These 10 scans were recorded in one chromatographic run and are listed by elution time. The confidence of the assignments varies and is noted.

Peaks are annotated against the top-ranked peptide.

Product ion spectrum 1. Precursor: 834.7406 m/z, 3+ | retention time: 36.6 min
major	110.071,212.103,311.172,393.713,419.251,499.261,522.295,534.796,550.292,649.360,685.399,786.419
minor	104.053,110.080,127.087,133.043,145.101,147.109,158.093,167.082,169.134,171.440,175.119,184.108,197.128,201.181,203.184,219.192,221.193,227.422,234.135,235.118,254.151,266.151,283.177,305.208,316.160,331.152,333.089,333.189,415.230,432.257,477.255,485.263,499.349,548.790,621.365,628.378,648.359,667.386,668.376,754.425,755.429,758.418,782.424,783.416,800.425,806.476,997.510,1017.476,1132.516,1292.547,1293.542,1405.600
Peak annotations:
175.119,y1
333.189,y3
432.257,y4
628.378,y6
685.399,y7
800.425,y8
1017.476,y10
1132.516,y11
1292.547,y12
1405.600,y13
419.251,b1
550.292,b2
649.360,b3
786.419,b4
393.713,b4^2
997.510,b6
499.261,b6^2
548.790,b7^2
158.093,y1-17
316.160,y3-17
415.230,y4-17
667.386,y7-18
668.376,y7-17
782.424,y8-18
522.295,a2
621.365,a3
169.134,PV-28 internal
184.108,PN-28 internal
197.128,PV internal
212.103,PN internal
235.118,HP internal
254.151,GPV internal
311.172,PNV internal
104.053,imm. M
110.071,imm. H
133.043,imm. C(cam)
1293.542,y12 M+1
Peptide: [+304.2054]-NMVHPNVIC[+57.0215]DGC[+57.0215]N[+0.9840]GPVVGTR as its M+1 isotope 90%

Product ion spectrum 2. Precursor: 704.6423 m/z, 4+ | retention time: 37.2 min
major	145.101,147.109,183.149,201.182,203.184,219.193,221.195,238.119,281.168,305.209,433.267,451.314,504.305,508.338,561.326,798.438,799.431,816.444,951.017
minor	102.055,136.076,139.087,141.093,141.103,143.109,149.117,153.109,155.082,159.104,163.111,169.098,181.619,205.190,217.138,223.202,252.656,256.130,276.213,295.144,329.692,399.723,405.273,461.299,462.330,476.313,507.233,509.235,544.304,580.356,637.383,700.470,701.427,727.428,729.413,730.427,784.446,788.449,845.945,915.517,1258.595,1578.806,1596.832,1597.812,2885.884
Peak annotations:
451.314,y1
637.383,y2
784.446,y3
1258.595,y7
845.945,y8^2
951.017,y10^2
433.267,b1
504.305,b2
561.326,b3
729.413,b5
816.444,b6
915.517,b7
544.304,b3-17
798.438,b6-18
799.431,b6-17
405.273,a1
476.313,a2
788.449,a6
141.103,PA-28 internal
155.082,GP internal
169.098,PA internal
102.055,imm. E
305.209,intact tag
Peptide: [+304.2054]-QAGPASVPLK[+304.2054]SEEEFE[+57.0215]K[+304.2054] 25%; alternatively [+304.2054]-QAGPASVPLK[+304.2054]SEEE[+57.0215]FEK[+304.2054] 15%; alternatively [+304.2054]-QAGPASVPLK[+304.2054]SE[+57.0215]EEFEK[+304.2054] 15%; alternatively [+304.2054]-QAGPASVPLK[+304.2054]SEE[+57.0215]EFEK[+304.2054] 15%
The site of the modification is ambiguous.

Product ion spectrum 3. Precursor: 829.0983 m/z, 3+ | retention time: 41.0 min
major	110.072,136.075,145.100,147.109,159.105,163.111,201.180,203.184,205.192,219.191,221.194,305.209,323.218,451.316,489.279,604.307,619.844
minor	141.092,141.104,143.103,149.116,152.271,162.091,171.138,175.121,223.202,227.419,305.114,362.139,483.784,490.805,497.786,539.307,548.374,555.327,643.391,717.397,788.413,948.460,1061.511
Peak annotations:
175.121,y1
489.279,y4
604.307,y5
717.397,y6
948.460,y8
490.805,b3^2
555.327,b4^2
619.844,b5^2
Peptide: [+304.2054]-K[+304.2054]ENEEWIC[+57.0215]AIN[+0.9840]NISR 98%

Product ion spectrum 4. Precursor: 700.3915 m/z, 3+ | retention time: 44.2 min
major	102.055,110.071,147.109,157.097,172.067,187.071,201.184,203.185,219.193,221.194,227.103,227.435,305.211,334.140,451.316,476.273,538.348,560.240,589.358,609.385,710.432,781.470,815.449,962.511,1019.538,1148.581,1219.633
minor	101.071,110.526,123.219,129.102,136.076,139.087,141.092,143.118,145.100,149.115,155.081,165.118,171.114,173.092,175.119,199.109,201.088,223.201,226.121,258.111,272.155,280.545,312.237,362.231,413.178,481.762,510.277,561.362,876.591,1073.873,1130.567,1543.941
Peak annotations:
451.316,y1
538.348,y2
609.385,y3
710.432,y4
781.470,y5
362.231,b1
476.273,b2
589.358,b3
815.449,b5
962.511,b6
1019.538,b7
1148.581,b8
1219.633,b9
1130.567,b8-18
561.362,a3
155.081,AT-18 internal
173.092,AT internal
187.071,GE internal
199.109,PE-28 internal
227.103,PE internal
334.140,EFG internal
102.055,imm. E
305.211,intact tag
Peptide: [+304.2054]-GNLPEFGEAVATASK[+304.2054] 99%

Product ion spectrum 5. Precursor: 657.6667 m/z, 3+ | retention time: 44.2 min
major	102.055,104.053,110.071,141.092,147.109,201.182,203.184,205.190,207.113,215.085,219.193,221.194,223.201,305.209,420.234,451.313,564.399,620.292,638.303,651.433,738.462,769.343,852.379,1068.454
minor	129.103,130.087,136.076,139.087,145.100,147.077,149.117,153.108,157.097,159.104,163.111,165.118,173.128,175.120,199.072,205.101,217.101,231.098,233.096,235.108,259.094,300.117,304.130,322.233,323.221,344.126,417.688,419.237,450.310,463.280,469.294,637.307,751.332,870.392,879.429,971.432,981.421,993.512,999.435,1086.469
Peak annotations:
451.313,y1
564.399,y2
651.433,y3
738.462,y4
420.234,b1
638.303,b2
769.343,b3
870.392,b4
999.435,b5
1086.469,b6
620.292,b2-18
751.332,b3-18
852.379,b4-18
981.421,b5-18
1068.454,b6-18
971.432,a5
205.101,MT-28 internal
207.113,SF-28 internal
215.085,MT-18 internal
231.098,TE internal
233.096,MT internal
235.108,SF internal
102.055,imm. E
104.053,imm. M
305.209,intact tag
Peptide: [+304.2054]-DW[+31.9898]MTESFSSLK[+304.2054] 90%

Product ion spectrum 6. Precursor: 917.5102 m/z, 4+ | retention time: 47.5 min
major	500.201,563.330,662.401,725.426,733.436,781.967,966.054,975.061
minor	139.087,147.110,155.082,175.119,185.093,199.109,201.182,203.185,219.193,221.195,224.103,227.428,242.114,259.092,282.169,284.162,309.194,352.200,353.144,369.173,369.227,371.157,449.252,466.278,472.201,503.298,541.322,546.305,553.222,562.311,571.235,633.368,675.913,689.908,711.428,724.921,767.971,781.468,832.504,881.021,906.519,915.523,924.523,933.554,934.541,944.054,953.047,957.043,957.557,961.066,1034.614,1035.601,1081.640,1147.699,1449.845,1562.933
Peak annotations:
175.119,y1
369.227,y3
466.278,y4
563.330,y5
282.169,y5^2
662.401,y6
733.436,y7
832.504,y8
933.554,y9
1034.614,y10
1147.699,y11
562.311,b3
1081.640,b5
541.322,b5^2
633.368,b7^2
689.908,b8^2
1449.845,b9
725.426,b9^2
1562.933,b10
781.967,b10^2
881.021,b12^2
924.523,b13^2
975.061,b14^2
352.200,y3-17
449.252,y4-17
546.305,y5-17
915.523,b13-18^2
966.054,b14-18^2
155.082,PG internal
185.093,PS internal
199.109,PT internal
224.103,PGS-18 internal
242.114,PGS internal
259.092,EE internal
371.157,PGSE internal
500.201,PGSEE internal
571.235,PGSEEA internal
Peptide: [+304.2054]-GAESK[+304.2054]PSLALPTSTPGSEEALTTVAVPPPPR as its M+1 isotope 99%

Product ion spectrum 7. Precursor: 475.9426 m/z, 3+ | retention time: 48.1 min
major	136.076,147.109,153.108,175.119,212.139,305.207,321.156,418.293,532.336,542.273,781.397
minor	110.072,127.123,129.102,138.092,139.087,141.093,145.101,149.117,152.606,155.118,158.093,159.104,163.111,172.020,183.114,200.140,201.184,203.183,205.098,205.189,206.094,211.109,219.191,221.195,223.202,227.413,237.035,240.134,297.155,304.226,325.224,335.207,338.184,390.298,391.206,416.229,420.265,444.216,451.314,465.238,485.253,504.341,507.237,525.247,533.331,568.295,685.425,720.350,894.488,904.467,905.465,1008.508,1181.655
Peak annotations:
175.119,y1
338.184,y2
485.253,y3
542.273,y4
781.397,y7
391.206,y7^2
894.488,y8
1008.508,y9
418.293,b1
532.336,b2
158.093,y1-17
321.156,y2-17
525.247,y4-17
685.425,b4-17
390.298,a1
504.341,a2
155.118,T[-18.0106]V-28 internal
183.114,T[-18.0106]V internal
205.098,GF internal
240.134,GT[-18.0106]V internal
297.155,GT[-18.0106]VG internal
136.076,imm. Y
Peptide: [+304.2054]-LNLGT[-18.0106]VGFYR 85%

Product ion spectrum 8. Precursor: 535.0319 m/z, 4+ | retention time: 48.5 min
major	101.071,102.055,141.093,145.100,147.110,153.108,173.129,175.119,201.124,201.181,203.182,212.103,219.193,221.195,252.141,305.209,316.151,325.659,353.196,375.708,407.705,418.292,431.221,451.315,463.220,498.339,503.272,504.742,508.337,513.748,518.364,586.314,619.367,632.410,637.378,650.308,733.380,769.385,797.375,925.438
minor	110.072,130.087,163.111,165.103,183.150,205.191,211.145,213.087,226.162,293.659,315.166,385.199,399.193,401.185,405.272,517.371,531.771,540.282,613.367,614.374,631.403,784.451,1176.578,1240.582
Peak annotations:
451.315,y1
226.162,y1^2
508.337,y2
637.378,y3
784.451,y4
503.272,b2
650.308,b3
797.375,b4
925.438,b5
1240.582,b8
619.367,y3-18
586.314,b3-64
733.380,b4-64
1176.578,b8-64
769.385,a4
101.071,imm. Q
102.055,imm. E
305.209,intact tag
Peptide: [+304.2054]-T[-18.0106]DM[+15.9949]FQTVDLFEGK[+304.2054] 60%; alternatively [+304.2054]-TD[-18.0106]M[+15.9949]FQTVDLFEGK[+304.2054] 30%
The site of the modification is ambiguous.

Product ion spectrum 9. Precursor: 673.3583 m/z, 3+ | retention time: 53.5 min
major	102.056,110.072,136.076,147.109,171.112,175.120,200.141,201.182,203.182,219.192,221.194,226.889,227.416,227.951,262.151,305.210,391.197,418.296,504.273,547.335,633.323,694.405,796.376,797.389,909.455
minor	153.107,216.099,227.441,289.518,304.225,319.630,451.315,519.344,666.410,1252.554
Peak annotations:
175.120,y1
262.151,y2
391.197,y3
504.273,y4
633.323,y5
796.376,y6
909.455,y7
418.296,b1
547.335,b2
694.405,b3
519.344,a2
666.410,a3
216.099,TN internal
102.056,imm. E
136.076,imm. Y
305.210,intact tag
Peptide: [+304.2054]-IEFPTTNLYELESR as its M+2 isotope 98%

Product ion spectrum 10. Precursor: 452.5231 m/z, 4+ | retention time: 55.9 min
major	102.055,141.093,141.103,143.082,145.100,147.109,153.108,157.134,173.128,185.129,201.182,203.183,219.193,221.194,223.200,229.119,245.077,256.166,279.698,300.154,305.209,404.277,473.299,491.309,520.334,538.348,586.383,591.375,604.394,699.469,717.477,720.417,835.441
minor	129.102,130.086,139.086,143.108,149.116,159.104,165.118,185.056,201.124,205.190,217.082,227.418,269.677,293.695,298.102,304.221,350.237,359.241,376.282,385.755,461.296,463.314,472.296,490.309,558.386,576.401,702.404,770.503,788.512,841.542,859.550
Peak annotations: no assignments
Peptide: unassigned

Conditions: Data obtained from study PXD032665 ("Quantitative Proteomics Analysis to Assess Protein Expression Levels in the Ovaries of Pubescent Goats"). Origin (species): Capra hircus. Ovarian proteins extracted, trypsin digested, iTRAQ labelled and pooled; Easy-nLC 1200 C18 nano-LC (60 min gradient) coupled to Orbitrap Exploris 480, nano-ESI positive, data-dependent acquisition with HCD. Sample details: strain: Anhui white goat; material: ovary; itraq mix: prepubertal and pubertal ovaries. For digestion, trypsin was used.